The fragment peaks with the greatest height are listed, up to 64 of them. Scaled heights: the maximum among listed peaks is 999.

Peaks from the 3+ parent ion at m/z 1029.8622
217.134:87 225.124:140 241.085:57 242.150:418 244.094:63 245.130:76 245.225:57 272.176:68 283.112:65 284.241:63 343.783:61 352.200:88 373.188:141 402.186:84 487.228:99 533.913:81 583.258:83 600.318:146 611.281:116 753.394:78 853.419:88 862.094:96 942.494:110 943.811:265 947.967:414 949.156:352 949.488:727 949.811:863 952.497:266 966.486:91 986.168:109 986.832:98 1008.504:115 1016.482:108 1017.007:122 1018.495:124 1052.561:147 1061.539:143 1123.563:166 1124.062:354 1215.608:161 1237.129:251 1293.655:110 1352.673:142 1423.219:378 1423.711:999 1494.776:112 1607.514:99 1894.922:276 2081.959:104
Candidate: IQPFQNLTLHPASSSLHYSLQLFEGMK with an M+1 precursor
Probability: 90%
Mods: none; Chemical formula: C141H216N36O40S; Bond coverage: 11 of 26; From protein: Branched-chain-amino-acid aminotransferase, mitochondrial (BCAT2, O15382); Residues: 80-106; Taxon: Homo sapiens
Identified fragments:
  225.124 b2-NH3+
  242.150 b2+
  352.200 TLH internal
  373.188 QPF internal
  487.228 PFQN internal
  611.281 y5+
  942.494 b8+
  947.967 y17++
  1016.482 y18++
  1052.561 y9+
  1061.539 b19++
  1123.563 y20++
  1124.062 y20++ isotope
  1215.608 y10+
  1237.129 y22++
  1352.673 y11+
  1423.219 y25++
  1423.711 y25++ isotope
  1894.922 y17+

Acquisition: The sample originates from Homo sapiens. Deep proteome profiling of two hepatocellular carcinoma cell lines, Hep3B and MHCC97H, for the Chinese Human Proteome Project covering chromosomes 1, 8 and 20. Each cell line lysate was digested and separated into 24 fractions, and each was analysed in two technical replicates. Tandem mass spectra were obtained by HCD.